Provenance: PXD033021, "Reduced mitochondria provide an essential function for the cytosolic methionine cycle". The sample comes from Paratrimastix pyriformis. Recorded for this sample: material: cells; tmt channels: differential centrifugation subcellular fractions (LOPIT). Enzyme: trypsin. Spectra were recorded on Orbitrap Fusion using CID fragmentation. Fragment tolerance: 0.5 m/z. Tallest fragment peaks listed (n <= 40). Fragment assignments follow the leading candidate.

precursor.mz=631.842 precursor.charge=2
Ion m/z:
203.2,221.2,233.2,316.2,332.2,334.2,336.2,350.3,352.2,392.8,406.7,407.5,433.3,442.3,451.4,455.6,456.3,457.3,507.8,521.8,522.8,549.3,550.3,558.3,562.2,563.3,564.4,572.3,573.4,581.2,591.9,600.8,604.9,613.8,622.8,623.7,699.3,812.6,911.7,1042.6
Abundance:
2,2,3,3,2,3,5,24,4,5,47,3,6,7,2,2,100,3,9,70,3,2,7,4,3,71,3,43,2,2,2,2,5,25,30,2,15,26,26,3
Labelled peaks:
m/z 221.2: y2
m/z 352.2: y3
m/z 451.4: y4
m/z 699.3: b4
m/z 350.3: b4^2
m/z 812.6: b5
m/z 406.7: b5^2
m/z 911.7: b6
m/z 456.3: b6^2
m/z 1042.6: b7
m/z 521.8: b7^2
m/z 572.3: b8^2
m/z 203.2: y2-H2O
m/z 334.2: y3-H2O
m/z 433.3: y4-H2O
m/z 622.8: parent-H2O^2
Putative IDs:
#1 (tmt)-QFGHIVMTT [0.99]
PTMs: a TMT 6/10/11-plex tag on the N-terminus; Chemical formula: C54[13C]4H92N13[15N]O15S; Explained intensity: 70%; Cleavages seen: 5 of 8; Species: Paratrimastix pyriformis; Neutral mass: 1261.669 Da